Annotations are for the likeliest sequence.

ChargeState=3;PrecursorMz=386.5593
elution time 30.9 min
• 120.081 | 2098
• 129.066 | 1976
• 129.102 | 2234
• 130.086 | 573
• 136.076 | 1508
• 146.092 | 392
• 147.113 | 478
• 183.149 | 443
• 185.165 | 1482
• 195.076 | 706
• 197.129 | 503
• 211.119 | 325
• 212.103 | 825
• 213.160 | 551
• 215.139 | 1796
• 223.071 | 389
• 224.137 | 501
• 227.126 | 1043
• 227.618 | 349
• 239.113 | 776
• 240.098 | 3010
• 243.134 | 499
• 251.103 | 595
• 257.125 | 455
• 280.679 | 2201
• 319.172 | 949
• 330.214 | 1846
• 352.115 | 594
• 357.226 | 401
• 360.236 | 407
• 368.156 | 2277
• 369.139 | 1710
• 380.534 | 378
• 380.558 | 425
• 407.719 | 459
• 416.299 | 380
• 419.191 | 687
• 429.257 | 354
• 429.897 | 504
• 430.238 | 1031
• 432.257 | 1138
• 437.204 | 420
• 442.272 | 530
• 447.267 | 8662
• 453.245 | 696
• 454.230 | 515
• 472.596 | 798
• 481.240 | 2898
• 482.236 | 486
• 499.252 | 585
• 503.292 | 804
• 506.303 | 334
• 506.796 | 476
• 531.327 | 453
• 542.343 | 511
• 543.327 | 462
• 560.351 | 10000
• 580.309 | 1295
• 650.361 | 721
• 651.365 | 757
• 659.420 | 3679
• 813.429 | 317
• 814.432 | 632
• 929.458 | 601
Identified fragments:
560.351  y5
447.267  y4
659.420  y6
240.098  b2-NH3
481.240  b4-H2O
368.156  b3-H2O
129.102  y1-H2O
280.679  y5++
330.214  y6++
215.139  int. EI-CO
369.139  b3-NH3
185.165  int. IV-CO
580.309  b5-H2O
430.238  y4-NH3
239.113  b2-H2O
499.252  b4
130.086  y1-NH3
213.160  int. IV
442.272  y8-H2O++
542.343  y5-H2O
224.137  y4++
243.134  int. EI
147.113  y1
506.796  y9-NH3++
543.327  y5-NH3
257.125  b2
380.558  p-H2O+++
360.236  y3
357.226  int. ISR
429.257  y4-H2O
506.303  y9-H2O++
Rank 1: QQEIVISRGK (firm)
Elemental formula: C49H88N16O16 | Calculated monoisotopic mass: 1156.6564 Da | Error: -0.3 ppm | Bond coverage: 6 of 9 | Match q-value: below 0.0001 | Protein: Splicing factor 3B subunit 3 (LOC113496785, A0A7E5VUV2) | Taxon: Trichoplusia ni

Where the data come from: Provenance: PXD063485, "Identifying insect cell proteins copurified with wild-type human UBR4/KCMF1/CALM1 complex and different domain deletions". Organism(s): Trichoplusia ni. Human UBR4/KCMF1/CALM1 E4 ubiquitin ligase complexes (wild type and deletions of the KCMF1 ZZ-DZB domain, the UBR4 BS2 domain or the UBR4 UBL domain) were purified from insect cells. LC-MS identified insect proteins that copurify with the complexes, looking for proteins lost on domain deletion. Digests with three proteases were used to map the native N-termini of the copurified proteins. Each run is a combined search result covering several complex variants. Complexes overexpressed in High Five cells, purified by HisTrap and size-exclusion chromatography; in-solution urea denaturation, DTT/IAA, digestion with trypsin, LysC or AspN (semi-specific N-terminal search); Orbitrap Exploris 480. Sample details: strain: High Five cells; material: purified recombinant human UBR4/KCMF1/CALM1 complex with copurified insect proteins; extract: HisTrap affinity and size-exclusion purification. Peptides were produced with trypsin as the protease. Instrument = Orbitrap Exploris 480; fragmentation = HCD.